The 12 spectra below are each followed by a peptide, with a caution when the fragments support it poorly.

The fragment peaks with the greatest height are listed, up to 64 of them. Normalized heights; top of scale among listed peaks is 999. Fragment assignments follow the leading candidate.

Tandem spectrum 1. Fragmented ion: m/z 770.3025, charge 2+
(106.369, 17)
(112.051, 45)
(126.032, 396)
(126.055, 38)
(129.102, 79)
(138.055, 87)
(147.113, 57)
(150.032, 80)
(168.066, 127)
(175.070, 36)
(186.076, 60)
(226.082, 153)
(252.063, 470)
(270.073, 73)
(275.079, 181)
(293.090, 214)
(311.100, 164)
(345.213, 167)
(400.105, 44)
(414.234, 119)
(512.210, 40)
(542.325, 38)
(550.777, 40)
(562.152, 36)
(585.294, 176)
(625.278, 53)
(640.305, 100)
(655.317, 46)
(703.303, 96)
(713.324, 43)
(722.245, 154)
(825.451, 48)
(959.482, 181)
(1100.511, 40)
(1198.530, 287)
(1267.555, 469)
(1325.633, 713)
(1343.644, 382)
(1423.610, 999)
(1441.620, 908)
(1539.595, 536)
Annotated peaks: y1 (147.113) | y3 (345.213) | y4 (512.210) | y5 (640.305) | y10 (1198.530) | b2 (175.070) | y1-H2O (129.102) | y4-H3PO4 (414.234) | y5-H3PO4 (542.325) | y10-H3PO4++ (550.777) | y11-H3PO4 (1267.555) | parent (1539.595)
First choice: SSS(+79.97)TDNLDKS(+79.97)PTK - low, 55%; or S(+79.97)SSTDNLDKS(+79.97)PTK - very low, 35%
Localization is not certain.
Neutral mass: 1538.590 Da

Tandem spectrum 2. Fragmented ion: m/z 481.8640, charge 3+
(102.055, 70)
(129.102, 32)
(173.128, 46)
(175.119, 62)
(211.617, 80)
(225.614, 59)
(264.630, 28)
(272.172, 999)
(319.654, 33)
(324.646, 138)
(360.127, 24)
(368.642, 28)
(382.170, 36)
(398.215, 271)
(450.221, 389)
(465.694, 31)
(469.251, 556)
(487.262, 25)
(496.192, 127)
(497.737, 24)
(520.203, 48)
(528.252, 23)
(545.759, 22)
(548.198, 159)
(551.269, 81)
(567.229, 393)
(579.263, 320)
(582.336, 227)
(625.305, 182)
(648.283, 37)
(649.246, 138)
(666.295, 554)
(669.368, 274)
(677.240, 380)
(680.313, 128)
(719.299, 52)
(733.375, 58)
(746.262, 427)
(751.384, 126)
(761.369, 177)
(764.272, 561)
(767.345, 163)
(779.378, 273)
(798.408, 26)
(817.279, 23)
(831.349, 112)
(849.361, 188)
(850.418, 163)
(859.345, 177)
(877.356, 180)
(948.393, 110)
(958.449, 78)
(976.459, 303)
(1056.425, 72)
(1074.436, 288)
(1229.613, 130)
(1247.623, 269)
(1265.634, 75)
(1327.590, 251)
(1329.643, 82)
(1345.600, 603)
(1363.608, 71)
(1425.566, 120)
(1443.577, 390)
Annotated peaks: y1 (175.119) | y2 (272.172) | y4 (496.192) | y5 (567.229) | y6 (680.313) | y7 (767.345) | b4 (548.198) | b5 (677.240) | b6 (764.272) | b7 (877.356) | b8 (948.393) | y4-H3PO4 (398.215) | y5-H3PO4 (469.251) | y6-H3PO4 (582.336) | y7-H3PO4 (669.368) | y8-H3PO4 (798.408) | b4-H3PO4 (450.221) | b4-H3PO4++ (225.614) | b5-H3PO4 (579.263) | b6-H3PO4 (666.295) | b6-H2O (746.262) | b7-H3PO4 (779.378) | b7-H2O (859.345) | b8-H3PO4 (850.418) | b8-H2O++ (465.694) | b10-H3PO4 (1074.436) | a4 (520.203) | a5 (649.246) | a7 (849.361) | parent (1443.577) | immonium E (102.055)
First choice: SRS(+79.97)HESLAGS(+79.97)PR - fairly high, 90%; or S(+79.97)RSHESLAGS(+79.97)PR - very low, 10%
Localization is not certain.
Formula: C51H88N20O25P2 | Intensity explained: 70% | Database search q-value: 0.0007 | Neutral mass: 1442.570 Da

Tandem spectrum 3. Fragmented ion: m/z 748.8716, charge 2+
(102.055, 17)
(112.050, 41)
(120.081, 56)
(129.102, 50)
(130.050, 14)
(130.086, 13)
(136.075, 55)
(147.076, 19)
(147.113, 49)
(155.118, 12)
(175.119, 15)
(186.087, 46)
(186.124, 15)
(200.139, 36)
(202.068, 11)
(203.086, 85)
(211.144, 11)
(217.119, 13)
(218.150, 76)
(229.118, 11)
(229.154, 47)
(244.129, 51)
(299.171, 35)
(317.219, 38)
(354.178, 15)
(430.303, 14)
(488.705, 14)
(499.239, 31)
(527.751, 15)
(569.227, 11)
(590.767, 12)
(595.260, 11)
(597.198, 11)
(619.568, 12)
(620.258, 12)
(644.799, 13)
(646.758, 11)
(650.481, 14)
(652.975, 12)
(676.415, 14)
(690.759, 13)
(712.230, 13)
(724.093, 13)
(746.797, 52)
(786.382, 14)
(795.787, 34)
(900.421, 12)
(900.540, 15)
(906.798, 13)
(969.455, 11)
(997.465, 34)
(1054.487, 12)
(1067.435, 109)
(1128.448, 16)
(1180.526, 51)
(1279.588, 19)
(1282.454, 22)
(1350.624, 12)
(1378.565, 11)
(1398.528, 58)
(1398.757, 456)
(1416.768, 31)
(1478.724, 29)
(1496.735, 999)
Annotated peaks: y1 (147.113) | y2 (218.150) | y3 (317.219) | y4 (430.303) | y8 (900.540) | b5 (597.198) | b6 (712.230) | b9 (1067.435) | b10 (1180.526) | b10++ (590.767) | b11 (1279.588) | b12 (1350.624) | y1-H2O (129.102) | y1-NH3 (130.086) | y2-H2O (200.139) | b9-H3PO4 (969.455) | parent (1496.735) | immonium E (102.055)
First choice: S(+79.97)RSADDLLELVAK - low, 55%; or SRS(+79.97)ADDLLELVAK - very low, 30%
Localization is not certain.
Neutral mass: 1495.729 Da

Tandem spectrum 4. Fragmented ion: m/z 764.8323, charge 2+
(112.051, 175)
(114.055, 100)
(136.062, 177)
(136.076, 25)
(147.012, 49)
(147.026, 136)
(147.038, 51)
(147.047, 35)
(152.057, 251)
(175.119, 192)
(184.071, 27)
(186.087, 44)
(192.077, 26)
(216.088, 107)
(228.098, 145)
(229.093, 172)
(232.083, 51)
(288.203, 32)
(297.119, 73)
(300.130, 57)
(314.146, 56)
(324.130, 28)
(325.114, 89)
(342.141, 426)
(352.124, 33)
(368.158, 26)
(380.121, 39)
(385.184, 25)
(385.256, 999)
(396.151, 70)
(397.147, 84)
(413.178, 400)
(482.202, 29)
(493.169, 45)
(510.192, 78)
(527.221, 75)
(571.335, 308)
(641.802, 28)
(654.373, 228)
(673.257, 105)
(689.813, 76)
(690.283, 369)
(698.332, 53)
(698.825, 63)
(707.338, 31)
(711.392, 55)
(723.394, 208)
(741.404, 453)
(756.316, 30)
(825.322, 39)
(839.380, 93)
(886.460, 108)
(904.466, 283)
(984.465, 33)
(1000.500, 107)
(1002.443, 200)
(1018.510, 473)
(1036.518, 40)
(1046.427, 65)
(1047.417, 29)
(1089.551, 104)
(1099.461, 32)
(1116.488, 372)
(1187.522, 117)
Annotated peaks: y1 (175.119) | y2 (288.203) | y3 (385.256) | y4 (571.335) | y6 (839.380) | y7 (1002.443) | y8 (1116.488) | y9 (1187.522) | b1 (114.055) | b2 (228.098) | b3 (342.141) | b4 (413.178) | b5 (527.221) | b6 (690.283) | y5-H3PO4 (654.373) | y6-H3PO4 (741.404) | y7-H3PO4 (904.466) | y8-H3PO4 (1018.510) | y8-NH3 (1099.461) | y9-H3PO4 (1089.551) | b3-H2O (324.130) | b3-NH3 (325.114) | b4-NH3 (396.151) | b5-NH3 (510.192) | b6-NH3 (673.257) | b9-H3PO4 (1046.427) | a3 (314.146) | a4 (385.184) | parent-NH3++ (756.316) | internal-NA (186.087) | internal-NN (229.093) | internal-NNA (300.130) | immonium Y (136.076)
First choice: (+42.01)-ANNANYST(+79.97)WPIR - high, 98%
Formula: C64H94N19O23P | Intensity explained: 73% | Neutral mass: 1527.650 Da

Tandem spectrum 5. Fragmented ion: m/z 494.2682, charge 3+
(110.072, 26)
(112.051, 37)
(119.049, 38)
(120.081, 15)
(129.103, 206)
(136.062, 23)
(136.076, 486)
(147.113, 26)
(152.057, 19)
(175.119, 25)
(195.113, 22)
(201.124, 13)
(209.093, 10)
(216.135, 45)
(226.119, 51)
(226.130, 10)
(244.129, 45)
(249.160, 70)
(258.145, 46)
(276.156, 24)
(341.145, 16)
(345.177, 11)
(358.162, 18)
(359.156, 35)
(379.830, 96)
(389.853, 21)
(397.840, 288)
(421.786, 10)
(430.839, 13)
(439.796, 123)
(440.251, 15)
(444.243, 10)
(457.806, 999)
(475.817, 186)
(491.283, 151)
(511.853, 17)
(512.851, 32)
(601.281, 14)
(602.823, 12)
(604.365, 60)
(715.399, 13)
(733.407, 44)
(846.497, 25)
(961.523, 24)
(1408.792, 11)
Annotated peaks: y1 (147.113) | y2 (276.156) | y4 (491.283) | y5 (604.365) | y6 (733.407) | y7 (846.497) | y8 (961.523) | y10++ (602.823) | y1-H2O (129.103) | y2-H2O (258.145) | y6-H2O (715.399) | a2 (249.160) | internal-SKE (345.177) | internal-DIE (358.162) | internal-DKD (359.156) | immonium Y (136.076)
First choice: YLDKDIEISKEK - high, 99%
Formula: C66H109N15O23 | Intensity explained: 36% | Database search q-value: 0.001 | Neutral mass: 1479.783 Da

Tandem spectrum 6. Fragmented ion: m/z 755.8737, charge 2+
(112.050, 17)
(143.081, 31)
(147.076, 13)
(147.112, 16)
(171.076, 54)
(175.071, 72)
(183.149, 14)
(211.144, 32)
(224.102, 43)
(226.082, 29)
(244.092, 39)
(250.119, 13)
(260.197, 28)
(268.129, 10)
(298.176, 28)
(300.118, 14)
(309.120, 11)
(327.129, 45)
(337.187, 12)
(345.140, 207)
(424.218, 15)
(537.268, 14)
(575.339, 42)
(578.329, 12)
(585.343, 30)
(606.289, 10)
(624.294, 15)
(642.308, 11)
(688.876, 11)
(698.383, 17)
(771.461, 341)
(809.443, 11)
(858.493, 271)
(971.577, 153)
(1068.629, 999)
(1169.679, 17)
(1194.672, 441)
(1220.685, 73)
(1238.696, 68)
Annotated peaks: y1 (147.112) | y2 (260.197) | y5 (575.339) | y7 (771.461) | y8 (858.493) | y9 (971.577) | y10 (1068.629) | y11 (1169.679) | y11++ (585.343) | b2 (175.071) | y12-H3PO4 (1238.696) | b3-H3PO4 (244.092) | b4-H3PO4 (345.140) | b7-H3PO4 (642.308) | a2 (147.076) | internal-PL-CO (183.149) | internal-PL (211.144) | internal-PLS (298.176)
First choice: SSS(+79.97)TPLSPVSEVLK - fairly high, 90%
Formula: C62H108N15O26P | Intensity explained: 73% | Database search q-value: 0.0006 | Neutral mass: 1509.733 Da

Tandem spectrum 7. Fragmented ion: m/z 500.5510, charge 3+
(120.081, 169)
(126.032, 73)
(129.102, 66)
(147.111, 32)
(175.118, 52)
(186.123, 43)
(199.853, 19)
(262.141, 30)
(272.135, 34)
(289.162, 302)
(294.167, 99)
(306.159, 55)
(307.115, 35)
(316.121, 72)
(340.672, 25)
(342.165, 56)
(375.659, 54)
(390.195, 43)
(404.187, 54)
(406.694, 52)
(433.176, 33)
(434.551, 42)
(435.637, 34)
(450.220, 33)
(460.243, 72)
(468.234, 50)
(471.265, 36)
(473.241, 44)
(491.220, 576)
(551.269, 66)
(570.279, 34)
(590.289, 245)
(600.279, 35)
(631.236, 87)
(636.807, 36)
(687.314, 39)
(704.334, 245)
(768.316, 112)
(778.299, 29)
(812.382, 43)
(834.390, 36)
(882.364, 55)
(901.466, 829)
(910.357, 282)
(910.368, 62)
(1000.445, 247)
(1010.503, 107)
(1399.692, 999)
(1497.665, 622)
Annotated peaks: y1 (175.118) | y2 (289.162) | y3 (404.187) | y4 (491.220) | y5 (590.289) | y6 (704.334) | b2 (294.167) | b7 (910.357) | y2-NH3 (272.135) | b4-H3PO4 (450.220) | b5-H3PO4 (551.269) | b5-H2O (631.236) | b5-H2O++ (316.121) | b6-H2O (778.299) | b7-H3PO4 (812.382) | b7-H3PO4++ (406.694) | a7 (882.364) | immonium F (120.081)
First choice: RHS(+79.97)STFNVSDNR - low, 50%; or RHSS(+79.97)TFNVSDNR - very low, 25%; or RHSST(+79.97)FNVSDNR - very low, 20%
Localization is not certain.
Neutral mass: 1498.631 Da

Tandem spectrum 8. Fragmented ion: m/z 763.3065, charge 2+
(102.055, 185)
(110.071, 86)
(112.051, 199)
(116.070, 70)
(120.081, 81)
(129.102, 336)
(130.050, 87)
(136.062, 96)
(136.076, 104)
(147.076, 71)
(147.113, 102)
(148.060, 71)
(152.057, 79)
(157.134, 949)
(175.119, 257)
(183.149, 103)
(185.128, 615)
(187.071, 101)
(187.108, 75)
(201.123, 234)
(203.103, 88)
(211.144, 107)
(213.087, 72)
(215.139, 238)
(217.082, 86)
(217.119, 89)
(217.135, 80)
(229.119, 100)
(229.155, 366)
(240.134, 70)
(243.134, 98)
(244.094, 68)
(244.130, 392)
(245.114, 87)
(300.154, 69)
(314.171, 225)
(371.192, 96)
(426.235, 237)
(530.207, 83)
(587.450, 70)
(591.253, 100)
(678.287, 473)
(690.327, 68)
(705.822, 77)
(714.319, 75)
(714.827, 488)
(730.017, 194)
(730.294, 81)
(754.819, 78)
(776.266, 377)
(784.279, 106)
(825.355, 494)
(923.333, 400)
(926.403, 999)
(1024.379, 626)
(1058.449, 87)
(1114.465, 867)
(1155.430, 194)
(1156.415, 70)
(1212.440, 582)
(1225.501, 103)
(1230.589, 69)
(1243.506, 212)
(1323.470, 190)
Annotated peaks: y1 (175.119) | y6 (776.266) | y7 (923.333) | y8 (1024.379) | y9 (1155.430) | y10 (1212.440) | b2 (185.128) | b3 (314.171) | b4 (371.192) | y5-H3PO4 (591.253) | y6-H3PO4 (678.287) | y7-H3PO4 (825.355) | y8-H3PO4 (926.403) | y10-H3PO4 (1114.465) | y11-H3PO4 (1243.506) | y11-H2O (1323.470) | a2 (157.134) | parent-H3PO4++ (714.319) | internal-EG (187.071) | internal-LE-CO (215.139) | internal-SE (217.082) | internal-LE (243.134) | internal-LEG (300.154) | immonium E (102.055) | immonium F (120.081)
First choice: ALEGMTFSES(+79.97)MSR - low, 60%; or ALEGMTFSESMS(+79.97)R - low, 40%
Localization is not certain.
Neutral mass: 1524.598 Da

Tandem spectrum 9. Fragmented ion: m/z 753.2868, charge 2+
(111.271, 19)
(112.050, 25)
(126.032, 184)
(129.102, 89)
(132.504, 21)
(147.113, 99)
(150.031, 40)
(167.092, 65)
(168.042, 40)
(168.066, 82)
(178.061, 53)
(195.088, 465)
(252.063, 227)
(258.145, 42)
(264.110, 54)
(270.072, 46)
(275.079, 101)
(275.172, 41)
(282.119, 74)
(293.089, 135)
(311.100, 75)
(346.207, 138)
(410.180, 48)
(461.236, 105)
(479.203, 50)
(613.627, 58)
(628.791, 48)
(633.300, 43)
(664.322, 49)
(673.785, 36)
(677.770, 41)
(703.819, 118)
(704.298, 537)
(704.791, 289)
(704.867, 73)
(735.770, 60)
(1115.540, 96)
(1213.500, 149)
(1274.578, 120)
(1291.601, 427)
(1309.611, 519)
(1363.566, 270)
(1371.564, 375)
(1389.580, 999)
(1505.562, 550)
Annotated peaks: y1 (147.113) | y2 (275.172) | y3 (346.207) | y4 (461.236) | b2 (195.088) | b3 (282.119) | b4 (410.180) | y1-H2O (129.102) | y2-NH3 (258.145) | y11-H3PO4 (1213.500) | b3-H2O (264.110) | b5-H3PO4 (479.203) | a2 (167.092) | parent-H3PO4++ (704.298) | parent (1505.562)
First choice: GHSQS(+79.97)S(+79.97)TSLDAQK - very low, 35%; or GHSQS(+79.97)STS(+79.97)LDAQK - very low, 35%; or GHSQS(+79.97)ST(+79.97)SLDAQK - very low, 15%; or GHSQSS(+79.97)TS(+79.97)LDAQK - very low, 5%
Localization is not certain.
Neutral mass: 1504.559 Da

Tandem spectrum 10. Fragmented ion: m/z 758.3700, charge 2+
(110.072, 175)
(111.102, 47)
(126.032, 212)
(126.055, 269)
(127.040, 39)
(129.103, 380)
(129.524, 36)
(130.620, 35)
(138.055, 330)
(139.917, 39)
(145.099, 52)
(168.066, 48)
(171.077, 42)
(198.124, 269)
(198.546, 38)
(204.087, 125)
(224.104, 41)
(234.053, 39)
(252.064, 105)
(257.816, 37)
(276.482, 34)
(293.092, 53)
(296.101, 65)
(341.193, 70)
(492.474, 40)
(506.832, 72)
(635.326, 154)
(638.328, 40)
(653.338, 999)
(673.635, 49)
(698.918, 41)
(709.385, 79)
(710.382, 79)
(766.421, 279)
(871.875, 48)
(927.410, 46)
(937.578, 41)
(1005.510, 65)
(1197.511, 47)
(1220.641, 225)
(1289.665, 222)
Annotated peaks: y3 (341.193) | y6 (653.338) | y7 (766.421) | y11 (1220.641) | b2 (296.101) | y1-H2O (129.103) | y6-H2O (635.326) | y9-NH3 (1005.510) | y12-H3PO4 (1289.665) | b2-H3PO4 (198.124) | parent-H3PO4++ (709.385) | immonium H (110.072)
First choice: KS(+79.97)PTQQLPNTGHK - fairly high, 90%
Formula: C61H103N20O23P | Intensity explained: 58% | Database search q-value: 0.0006 | Neutral mass: 1514.725 Da

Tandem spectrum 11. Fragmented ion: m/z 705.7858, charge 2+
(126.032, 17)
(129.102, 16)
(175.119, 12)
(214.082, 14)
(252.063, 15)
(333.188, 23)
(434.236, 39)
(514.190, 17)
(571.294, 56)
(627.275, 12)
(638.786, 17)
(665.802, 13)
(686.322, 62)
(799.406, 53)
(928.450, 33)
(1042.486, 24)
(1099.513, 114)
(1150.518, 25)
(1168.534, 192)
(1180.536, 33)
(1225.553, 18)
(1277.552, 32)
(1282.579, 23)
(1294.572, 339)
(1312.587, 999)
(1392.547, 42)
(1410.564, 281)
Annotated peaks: y1 (175.119) | y3 (333.188) | y4 (434.236) | y5 (571.294) | y6 (686.322) | y7 (799.406) | y8 (928.450) | y9 (1042.486) | y10 (1099.513) | y11-H3PO4 (1168.534) | y12-H3PO4 (1225.553) | b3-H3PO4 (214.082) | b6-H3PO4 (514.190) | b7-H3PO4 (627.275) | parent (1410.564)
First choice: SGS(+79.97)GNELDHTGTR - medium, 75%; or S(+79.97)GSGNELDHTGTR - very low, 25%
Localization is not certain.
Neutral mass: 1409.557 Da

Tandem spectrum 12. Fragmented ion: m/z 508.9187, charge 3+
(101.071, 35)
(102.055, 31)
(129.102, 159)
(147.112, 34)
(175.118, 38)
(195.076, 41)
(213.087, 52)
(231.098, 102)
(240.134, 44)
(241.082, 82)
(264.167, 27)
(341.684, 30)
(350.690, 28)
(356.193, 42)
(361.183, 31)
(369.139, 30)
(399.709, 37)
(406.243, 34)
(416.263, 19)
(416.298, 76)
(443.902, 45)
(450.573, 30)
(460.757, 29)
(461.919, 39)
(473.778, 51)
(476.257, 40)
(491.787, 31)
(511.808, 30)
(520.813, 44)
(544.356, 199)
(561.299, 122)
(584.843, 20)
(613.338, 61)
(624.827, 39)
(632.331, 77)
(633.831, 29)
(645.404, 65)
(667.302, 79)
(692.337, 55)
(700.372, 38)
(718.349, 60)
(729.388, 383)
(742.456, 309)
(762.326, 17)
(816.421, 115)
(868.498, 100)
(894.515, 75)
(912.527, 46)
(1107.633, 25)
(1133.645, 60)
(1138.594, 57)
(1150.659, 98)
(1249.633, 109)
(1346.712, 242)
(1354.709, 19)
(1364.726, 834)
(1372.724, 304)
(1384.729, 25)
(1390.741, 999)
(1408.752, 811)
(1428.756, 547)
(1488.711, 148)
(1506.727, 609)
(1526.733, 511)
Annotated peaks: y1 (147.112) | y3 (416.298) | y4 (544.356) | y5 (645.404) | y6 (742.456) | y9 (1138.594) | y10++ (633.831) | y1-H2O (129.102) | y4-NH3++ (264.167) | y7-H3PO4++ (406.243) | y8-H3PO4 (912.527) | y9-H3PO4++ (520.813) | y10-NH3 (1249.633) | y10-H3PO4++ (584.843) | y10-H2O++ (624.827) | b2-H2O (241.082) | b3-H2O (369.139) | a1 (102.055) | a2 (231.098) | parent-H3PO4+++ (476.257) | immonium Q (101.071)
First choice: EEQKTS(+79.97)PTQLRK - high, 98%
Formula: C60H106N19O25P | Intensity explained: 18% | Neutral mass: 1523.734 Da

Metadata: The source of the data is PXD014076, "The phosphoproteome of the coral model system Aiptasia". Species: Exaiptasia diaphana. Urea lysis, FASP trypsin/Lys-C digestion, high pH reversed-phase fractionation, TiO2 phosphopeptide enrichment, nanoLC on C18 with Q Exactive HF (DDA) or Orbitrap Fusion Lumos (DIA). Enzyme used for proteolysis: trypsin. Note that fragments of known charge are reported as if singly charged.